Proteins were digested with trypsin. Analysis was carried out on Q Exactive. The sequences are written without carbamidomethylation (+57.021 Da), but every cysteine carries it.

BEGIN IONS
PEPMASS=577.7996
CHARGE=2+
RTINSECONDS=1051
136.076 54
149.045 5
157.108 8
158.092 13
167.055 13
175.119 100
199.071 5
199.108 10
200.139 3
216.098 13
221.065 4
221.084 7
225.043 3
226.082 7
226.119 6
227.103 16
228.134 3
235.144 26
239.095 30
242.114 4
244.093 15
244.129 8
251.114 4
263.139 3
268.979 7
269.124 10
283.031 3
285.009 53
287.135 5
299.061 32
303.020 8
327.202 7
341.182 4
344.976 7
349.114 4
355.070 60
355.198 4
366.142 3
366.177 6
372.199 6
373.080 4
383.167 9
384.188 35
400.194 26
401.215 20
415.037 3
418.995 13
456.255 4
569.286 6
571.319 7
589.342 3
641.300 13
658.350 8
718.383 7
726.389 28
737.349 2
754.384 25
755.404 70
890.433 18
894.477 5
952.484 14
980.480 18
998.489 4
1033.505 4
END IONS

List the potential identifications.
NERPSGIPER (0.99)

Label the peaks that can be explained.
  157.108 y1-H2O
  158.092 y1-NH3
  175.119 y1
  199.108 PE-CO internal
  216.098 a2
  226.082 b2-H2O
  227.103 PE internal
  242.114 PSG internal
  244.093 b2
  287.135 y2-NH3
  355.198 PSGI internal
  372.199 a3
  383.167 b3-NH3
  384.188 y3-NH3
  400.194 b3
  401.215 y3
  456.255 y8^2
  569.286 parent-NH3^2
  571.319 y5
  641.300 b6
  658.350 y6
  726.389 a7
  754.384 b7
  755.404 y7
  894.477 y8-NH3
  952.484 a9
  980.480 b9

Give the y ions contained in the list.
y1, y3, y5, y6, y7 and y8.

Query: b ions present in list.
b2, b3, b6, b7 and b9.